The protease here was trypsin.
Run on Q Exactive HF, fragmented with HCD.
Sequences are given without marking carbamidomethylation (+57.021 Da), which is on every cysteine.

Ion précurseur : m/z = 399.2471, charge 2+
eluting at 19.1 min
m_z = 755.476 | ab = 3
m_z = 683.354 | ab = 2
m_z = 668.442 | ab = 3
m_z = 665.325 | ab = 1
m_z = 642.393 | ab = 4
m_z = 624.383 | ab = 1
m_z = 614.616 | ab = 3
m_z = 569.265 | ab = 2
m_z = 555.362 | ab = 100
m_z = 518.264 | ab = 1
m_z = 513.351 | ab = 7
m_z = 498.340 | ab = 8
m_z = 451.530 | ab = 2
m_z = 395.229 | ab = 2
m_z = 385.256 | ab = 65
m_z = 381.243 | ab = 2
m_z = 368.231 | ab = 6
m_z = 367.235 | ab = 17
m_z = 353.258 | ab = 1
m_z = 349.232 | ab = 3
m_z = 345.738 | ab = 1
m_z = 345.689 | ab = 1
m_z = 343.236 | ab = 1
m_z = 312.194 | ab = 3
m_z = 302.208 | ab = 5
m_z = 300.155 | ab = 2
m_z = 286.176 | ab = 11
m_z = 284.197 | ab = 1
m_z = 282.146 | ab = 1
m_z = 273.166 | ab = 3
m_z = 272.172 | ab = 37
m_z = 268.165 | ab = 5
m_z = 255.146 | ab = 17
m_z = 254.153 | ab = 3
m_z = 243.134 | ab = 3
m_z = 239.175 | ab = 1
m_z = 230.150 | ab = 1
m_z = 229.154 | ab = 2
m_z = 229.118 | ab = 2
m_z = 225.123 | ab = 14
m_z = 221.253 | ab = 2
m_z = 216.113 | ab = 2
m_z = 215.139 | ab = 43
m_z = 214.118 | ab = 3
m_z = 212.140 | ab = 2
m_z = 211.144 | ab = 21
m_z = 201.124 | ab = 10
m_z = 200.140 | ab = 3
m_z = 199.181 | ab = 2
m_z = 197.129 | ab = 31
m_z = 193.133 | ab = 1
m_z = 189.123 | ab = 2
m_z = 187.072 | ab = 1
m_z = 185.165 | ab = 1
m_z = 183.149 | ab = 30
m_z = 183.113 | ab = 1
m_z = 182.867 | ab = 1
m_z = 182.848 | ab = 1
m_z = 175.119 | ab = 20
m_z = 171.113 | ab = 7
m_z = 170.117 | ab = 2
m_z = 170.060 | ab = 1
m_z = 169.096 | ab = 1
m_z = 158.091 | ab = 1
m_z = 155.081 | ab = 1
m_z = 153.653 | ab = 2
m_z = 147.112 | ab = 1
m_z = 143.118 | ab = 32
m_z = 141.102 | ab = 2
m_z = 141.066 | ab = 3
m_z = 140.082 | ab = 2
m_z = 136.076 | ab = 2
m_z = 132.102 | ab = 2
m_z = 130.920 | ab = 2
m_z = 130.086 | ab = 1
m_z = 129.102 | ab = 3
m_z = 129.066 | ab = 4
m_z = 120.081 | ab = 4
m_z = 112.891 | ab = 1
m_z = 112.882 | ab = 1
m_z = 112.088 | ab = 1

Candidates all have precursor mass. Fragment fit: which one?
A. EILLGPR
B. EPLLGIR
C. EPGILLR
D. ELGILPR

The answer is D, ELGILPR. Matched fragment ions of the b and y series: 5 for A, 2 for B, 2 for C and 8 for D.

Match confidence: 99%
Marked peaks:
112.088: R-NH3 immonium
143.118: int LG-CO
158.091: y1-NH3
171.113: int LG
175.119: y1
183.149: int LP-CO
211.144: int LP
215.139: a2
225.123: b2-H2O
243.134: b2
255.146: y2-NH3
272.172: y2
282.146: b3-H2O
284.197: int LGI
300.155: b3
368.231: y3-NH3
385.256: y3
395.229: b4-H2O
498.340: y4
555.362: y5
668.442: y6